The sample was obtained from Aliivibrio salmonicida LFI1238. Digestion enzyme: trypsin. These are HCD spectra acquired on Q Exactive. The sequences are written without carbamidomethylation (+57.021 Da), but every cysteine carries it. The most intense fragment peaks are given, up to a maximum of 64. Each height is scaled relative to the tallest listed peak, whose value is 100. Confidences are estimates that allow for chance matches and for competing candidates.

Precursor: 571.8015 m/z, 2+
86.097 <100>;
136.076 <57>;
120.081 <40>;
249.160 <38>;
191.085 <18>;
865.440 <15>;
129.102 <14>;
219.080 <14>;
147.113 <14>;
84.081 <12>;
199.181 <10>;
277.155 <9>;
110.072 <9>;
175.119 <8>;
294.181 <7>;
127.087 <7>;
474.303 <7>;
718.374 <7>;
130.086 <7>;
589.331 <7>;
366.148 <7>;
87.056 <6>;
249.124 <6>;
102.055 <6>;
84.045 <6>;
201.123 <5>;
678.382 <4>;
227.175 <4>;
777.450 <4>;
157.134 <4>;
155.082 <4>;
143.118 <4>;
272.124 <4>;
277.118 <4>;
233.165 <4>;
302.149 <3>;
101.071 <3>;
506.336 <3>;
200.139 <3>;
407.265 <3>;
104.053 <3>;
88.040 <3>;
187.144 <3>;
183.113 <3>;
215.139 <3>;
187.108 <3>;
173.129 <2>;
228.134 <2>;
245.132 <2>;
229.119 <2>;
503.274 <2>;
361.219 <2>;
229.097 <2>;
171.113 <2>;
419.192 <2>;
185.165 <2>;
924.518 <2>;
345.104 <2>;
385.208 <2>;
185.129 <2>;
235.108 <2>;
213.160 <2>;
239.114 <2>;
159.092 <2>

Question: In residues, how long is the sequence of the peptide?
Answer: 10 residues in total.

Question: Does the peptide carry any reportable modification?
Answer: Yes, it has oxidation on M1.

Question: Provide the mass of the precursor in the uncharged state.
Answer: 1141.588 Da, i.e. (m/z − 1.00728) × 2.

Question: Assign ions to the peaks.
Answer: 147.113 [y(1) +K], 294.181 [y(2) +F], 407.265 [y(3) +L], 506.336 [y(4) +V], 678.382 [y(6) +GD], 777.450 [y(7) +V], 924.518 [y(8) +F], 219.080 [b(2) +M[+15.9949]A], 366.148 [b(3) +F], 129.102 [y(1)-H2O], 130.086 [y(1)-NH3], 277.155 [y(2)-NH3], 155.082 [b(2)-CH4SO], 302.149 [b(3)-CH4SO], 191.085 [a(2)], 185.165 [int. VL-CO], 213.160 [int. VL], 272.124 [int. VGD], 385.208 [int. GDVL], 419.192 [int. FVGD], 84.081 [imm. K-NH3], 86.097 [imm. L/I], 88.040 [imm. D], 104.053 [imm. M], 120.081 [imm. F]

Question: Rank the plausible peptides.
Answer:
1. M[+15.9949]AFVGDVLFK (firm, 99%)